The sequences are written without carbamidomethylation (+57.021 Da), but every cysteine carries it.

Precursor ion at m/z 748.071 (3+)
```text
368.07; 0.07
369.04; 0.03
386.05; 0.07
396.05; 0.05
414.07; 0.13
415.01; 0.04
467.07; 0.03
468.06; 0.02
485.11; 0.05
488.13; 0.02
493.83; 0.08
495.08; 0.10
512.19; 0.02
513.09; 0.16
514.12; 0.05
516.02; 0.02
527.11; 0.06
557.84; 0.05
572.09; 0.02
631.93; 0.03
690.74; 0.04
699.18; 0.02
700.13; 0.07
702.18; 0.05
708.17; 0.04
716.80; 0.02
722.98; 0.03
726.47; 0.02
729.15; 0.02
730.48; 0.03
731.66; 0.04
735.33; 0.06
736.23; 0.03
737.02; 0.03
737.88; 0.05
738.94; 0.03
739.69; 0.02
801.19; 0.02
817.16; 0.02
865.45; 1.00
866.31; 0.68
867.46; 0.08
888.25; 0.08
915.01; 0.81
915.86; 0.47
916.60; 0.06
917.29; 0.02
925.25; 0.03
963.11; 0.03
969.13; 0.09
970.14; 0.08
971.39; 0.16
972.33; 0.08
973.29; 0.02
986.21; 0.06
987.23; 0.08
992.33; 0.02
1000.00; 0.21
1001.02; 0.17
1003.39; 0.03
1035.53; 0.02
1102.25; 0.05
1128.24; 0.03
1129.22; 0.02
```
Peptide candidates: {"N(+0.98)GAGLVPYELLKPTSEPGVTAK": "90%"}
Chemical formula: C101H164N24O33
Calculated mass: 2241.1893 Da
Matched intensity: 46%
Backbone bonds with an ion: 8 of 21
Peak identities: 865.45 = y16++, 915.01 = y17++, 1000.00 = y19++, 513.09 = b6, 971.39 = y18++, 414.07 = b5, 495.08 = b6-H2O, 735.33 = y14++, 396.05 = b5-H2O, 514.12 = b6 13C, 557.84 = y11++, 415.01 = b5 13C, 572.09 = y6, 1035.53 = y20++

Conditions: For digestion, trypsin was used. For these spectra the fragmentation method was CID. Fragments were measured at unit resolution, so match them within 0.5 m/z.